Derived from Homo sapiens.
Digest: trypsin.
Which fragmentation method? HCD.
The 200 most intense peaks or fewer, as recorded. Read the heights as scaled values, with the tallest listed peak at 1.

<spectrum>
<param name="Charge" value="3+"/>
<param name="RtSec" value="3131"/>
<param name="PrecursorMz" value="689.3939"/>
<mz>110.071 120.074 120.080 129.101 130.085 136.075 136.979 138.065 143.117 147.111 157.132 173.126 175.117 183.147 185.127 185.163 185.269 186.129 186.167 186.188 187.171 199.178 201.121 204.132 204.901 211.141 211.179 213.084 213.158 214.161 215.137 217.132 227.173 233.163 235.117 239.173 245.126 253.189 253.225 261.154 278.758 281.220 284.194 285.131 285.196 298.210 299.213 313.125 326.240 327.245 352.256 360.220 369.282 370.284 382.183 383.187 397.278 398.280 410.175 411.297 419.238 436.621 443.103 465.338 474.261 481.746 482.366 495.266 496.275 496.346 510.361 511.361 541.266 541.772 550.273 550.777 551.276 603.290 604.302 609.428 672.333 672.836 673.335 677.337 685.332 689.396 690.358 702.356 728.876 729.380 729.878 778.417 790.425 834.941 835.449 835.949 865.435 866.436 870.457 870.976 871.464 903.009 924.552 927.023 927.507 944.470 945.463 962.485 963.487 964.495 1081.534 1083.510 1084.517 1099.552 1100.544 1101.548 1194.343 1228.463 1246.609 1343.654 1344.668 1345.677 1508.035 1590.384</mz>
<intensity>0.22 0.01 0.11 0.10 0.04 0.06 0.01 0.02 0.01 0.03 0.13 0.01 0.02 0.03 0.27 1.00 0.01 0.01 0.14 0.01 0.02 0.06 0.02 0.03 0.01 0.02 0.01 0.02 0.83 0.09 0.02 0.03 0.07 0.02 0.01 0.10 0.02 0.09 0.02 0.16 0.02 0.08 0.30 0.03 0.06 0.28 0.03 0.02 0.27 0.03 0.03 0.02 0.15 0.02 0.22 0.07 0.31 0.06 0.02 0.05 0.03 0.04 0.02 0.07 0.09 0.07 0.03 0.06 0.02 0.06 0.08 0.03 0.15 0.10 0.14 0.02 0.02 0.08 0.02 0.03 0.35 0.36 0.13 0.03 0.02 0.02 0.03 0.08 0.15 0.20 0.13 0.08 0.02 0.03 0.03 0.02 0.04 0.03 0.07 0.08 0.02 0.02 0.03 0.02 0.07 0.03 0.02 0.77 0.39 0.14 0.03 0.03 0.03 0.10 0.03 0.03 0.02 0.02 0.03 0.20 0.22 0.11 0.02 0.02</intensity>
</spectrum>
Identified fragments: 147.11 [y1 +K], 204.13 [y2 +G], 261.15 [y3 +G], 360.22 [y4 +V], 474.26 [y5 +N], 865.44 [y8 +YVE], 962.49 [y9 +P], 481.75 [y9++], 1099.55 [y10 +H], 550.27 [y10++], 1246.61 [y11 +F], 1343.65 [y12 +P], 672.33 [y12++], 728.88 [y13++ +L], 778.42 [y14++ +V], 834.94 [y15++ +L], 213.16 [b2 +VI], 326.24 [b3 +L], 397.28 [b4 +A], 510.36 [b5 +L], 609.43 [b6 +V], 903.01 [b16++], 129.10 [y1-H2O], 130.09 [y1-NH3], 944.47 [y9-H2O], 1081.53 [y10-H2O], 541.27 [y10-H2O++], 185.16 [a2], 369.28 [a4], 482.37 [a5], 157.13 [LA-CO internal], 183.15 [LP-CO internal], 185.13 [LA internal], 199.18 [IL-CO internal], 211.14 [LP internal], 217.13 [PF-CO internal], 227.17 [IL internal], 235.12 [HP internal], 245.13 [PF internal], 284.19 [ALV internal], 285.13 [FH internal], 298.21 [ILA internal], 382.18 [PFH internal], 495.27 [LPFH internal], 110.07 [immonium H], 120.08 [immonium F], 136.08 [immonium Y], 186.13 [LA internal isotope], 186.17 [a2 isotope], 187.17 [a2 2nd isotope], 214.16 [b2 isotope], 285.20 [ALV internal isotope], 299.21 [ILA internal isotope], 327.25 [b3 isotope], 370.28 [a4 isotope], 383.19 [PFH internal isotope], 398.28 [b4 isotope], 511.36 [b5 isotope], 541.77 [y10-H2O++ isotope], 550.78 [y10++ isotope], 551.28 [y10++ 2nd isotope], 672.84 [y12++ isotope], 673.34 [y12++ 2nd isotope], 729.38 [y13++ isotope], 729.88 [y13++ 2nd isotope], 835.45 [y15++ isotope], 835.95 [y15++ 2nd isotope], 866.44 [y8 isotope], 963.49 [y9 isotope], 964.50 [y9 2nd isotope], 1344.67 [y12 isotope], 1345.68 [y12 2nd isotope]
Candidate: VILALVLPFHPYVENVGGK with an M+1 precursor (prob. 0.90)
Modifications: none | Elemental formula: C100H157N23O24 | Theoretical neutral mass: 2064.1772 Da | Backbone bonds with an ion: 15 of 18